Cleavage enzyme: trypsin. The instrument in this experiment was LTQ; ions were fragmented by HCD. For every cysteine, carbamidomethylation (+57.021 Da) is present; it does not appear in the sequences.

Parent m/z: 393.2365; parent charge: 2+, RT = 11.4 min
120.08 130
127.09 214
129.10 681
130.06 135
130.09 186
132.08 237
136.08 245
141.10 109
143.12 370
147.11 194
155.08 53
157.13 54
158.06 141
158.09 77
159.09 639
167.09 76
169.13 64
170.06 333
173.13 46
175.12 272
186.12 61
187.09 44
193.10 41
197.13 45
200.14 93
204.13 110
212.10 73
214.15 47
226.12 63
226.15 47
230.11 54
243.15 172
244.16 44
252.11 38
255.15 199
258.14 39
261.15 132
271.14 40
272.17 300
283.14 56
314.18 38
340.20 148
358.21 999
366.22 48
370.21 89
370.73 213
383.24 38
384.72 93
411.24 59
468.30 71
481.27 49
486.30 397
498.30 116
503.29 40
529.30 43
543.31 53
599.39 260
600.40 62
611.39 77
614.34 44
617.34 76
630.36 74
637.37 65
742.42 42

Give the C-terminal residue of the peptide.
Lysine [K].

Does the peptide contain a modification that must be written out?
No, there is none to report.

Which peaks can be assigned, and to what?
- y(1)-H2O, 129.10
- y(1)-NH3, 130.09
- y(1), 147.11
- imm. W, 159.09
- y(2)-H2O, 186.12
- y(2), 204.13
- int. PGG, 212.10
- y(3), 261.15
- a(2), 272.17
- y(4)-H2O, 340.20
- y(4), 358.21
- parent-NH3++, 384.72
- b(3)-NH3, 411.24
- y(5), 486.30
- y(6), 599.39

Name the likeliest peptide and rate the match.
WLKPGGK, near certain, 99%